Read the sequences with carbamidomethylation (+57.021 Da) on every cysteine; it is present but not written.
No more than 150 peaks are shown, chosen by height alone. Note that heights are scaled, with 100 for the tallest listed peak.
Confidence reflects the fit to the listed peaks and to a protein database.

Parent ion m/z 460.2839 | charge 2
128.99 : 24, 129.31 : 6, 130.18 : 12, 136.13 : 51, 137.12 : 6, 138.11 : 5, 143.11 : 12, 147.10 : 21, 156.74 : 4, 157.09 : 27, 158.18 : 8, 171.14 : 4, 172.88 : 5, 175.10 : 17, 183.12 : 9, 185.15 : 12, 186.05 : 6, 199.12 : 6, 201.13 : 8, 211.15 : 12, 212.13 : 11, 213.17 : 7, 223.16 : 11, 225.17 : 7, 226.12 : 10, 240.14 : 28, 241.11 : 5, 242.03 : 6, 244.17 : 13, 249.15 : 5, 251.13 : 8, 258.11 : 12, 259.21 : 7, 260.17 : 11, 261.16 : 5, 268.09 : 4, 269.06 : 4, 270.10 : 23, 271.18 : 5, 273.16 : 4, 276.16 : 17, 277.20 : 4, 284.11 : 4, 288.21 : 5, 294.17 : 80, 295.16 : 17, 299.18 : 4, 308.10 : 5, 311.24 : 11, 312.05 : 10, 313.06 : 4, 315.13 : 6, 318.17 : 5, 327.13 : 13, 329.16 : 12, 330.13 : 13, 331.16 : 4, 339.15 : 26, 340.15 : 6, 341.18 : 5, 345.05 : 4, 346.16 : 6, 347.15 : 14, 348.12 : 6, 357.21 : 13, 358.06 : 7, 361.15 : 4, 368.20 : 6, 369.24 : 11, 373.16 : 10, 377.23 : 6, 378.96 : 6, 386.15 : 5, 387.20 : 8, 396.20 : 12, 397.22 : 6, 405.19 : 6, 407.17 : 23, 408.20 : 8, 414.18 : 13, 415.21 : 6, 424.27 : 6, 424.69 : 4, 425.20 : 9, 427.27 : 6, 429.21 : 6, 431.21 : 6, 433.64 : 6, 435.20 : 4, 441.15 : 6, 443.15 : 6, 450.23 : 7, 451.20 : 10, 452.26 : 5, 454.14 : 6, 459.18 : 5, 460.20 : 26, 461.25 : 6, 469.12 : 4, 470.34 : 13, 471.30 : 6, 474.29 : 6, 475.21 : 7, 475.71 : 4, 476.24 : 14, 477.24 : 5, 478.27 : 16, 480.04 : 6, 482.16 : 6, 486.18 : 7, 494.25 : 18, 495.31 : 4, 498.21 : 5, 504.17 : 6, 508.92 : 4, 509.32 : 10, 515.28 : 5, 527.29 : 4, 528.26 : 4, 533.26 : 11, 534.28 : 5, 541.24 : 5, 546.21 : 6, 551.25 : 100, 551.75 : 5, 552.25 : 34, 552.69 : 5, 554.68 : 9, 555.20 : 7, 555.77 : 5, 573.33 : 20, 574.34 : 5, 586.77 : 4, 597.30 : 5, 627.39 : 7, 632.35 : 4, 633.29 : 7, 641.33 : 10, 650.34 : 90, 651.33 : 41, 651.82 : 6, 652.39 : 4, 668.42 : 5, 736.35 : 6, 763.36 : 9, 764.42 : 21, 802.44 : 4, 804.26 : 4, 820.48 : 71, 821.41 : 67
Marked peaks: 551.25 y5+ | 650.34 y6+ | 294.17 y2+ | 820.48 y8+ | 651.33 y6+ 13C | 157.09 b2+ | 128.99 a2+ or y1-H2O+ | 407.17 y3+ | 270.10 b3+ | 147.10 y1+ | 494.25 y4+ | 276.16 y2-H2O+ or y5++ | 476.24 y4-H2O+ | 369.24 b4+ | 533.26 y5-H2O+ | 451.20 p-H2O++ | 763.36 y7+ | 802.44 y8-H2O+ | 632.35 y6-H2O+
Sequences that fit:
- VGIVGSIFK, 99%
PTMs: none
Elemental formula: C44H74N10O11
Calculated monoisotopic mass: 918.5539 Da
Mass error: -0.7 ppm
Intensity explained: 35%
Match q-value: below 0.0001
Protein match: Ribulose 1,5-bisphosphate carboxylase small subunit (Tery_1574, Q115H0)
Species: Trichodesmium erythraeum
Neutral mass: 918.553 Da
Order taken from the database: none

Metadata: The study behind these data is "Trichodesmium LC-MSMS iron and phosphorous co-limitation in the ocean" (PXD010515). Organism: Trichodesmium erythraeum IMS101. For digestion, trypsin was used. The experiment used Orbitrap Fusion as its mass spectrometer. Fragment m/z values are accurate only to about 0.5.